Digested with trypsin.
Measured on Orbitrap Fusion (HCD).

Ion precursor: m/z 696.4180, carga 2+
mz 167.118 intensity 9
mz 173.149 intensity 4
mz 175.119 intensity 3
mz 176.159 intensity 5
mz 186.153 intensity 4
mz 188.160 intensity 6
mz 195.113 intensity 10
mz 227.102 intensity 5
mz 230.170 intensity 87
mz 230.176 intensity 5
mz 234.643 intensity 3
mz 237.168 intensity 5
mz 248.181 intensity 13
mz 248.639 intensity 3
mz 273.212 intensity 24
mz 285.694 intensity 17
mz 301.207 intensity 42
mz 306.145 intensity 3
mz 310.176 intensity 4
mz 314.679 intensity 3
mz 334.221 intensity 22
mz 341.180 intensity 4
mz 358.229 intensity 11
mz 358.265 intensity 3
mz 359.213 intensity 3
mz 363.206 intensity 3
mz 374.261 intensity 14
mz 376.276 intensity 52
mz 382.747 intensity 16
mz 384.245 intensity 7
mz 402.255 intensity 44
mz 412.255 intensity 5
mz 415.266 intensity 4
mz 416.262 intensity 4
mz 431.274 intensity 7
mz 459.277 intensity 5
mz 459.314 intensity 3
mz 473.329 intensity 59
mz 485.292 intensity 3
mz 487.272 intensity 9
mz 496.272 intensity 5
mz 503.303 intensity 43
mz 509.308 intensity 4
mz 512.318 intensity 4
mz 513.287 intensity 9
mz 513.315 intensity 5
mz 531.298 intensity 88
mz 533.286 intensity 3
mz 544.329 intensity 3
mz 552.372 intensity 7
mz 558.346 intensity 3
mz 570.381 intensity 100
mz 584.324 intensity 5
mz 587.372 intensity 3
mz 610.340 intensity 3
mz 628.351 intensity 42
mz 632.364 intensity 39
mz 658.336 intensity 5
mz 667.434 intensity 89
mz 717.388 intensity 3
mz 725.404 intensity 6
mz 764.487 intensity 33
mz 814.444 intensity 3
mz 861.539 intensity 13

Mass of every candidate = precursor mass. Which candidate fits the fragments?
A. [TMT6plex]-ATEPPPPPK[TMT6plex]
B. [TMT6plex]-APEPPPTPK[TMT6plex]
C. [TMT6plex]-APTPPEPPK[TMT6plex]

A - [TMT6plex]-ATEPPPPPK[TMT6plex]. Count of matched b and y ions: 14 for A, 3 for B and 4 for C.

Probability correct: 0.99
Fragment assignments: 570.381 is y3, 667.434 is y4, 531.298 is b3, 230.170 is tag ion, 473.329 is y2, 376.276 is y1, 402.255 is b2, 503.303 is a3, 628.351 is b4, 301.207 is b1, 764.487 is y5, 273.212 is a1, 334.221 is y4(2+), 382.747 is y5(2+), 374.261 is a2, 861.539 is y6, 195.113 is internal-PP, 167.118 is internal-PP-CO, 513.287 is b3-H2O, 431.274 is y6(2+), 552.372 is y3-H2O, 384.245 is b2-H2O, 725.404 is b5, 227.102 is internal-EP, 358.265 is y1-H2O, 610.340 is b4-H2O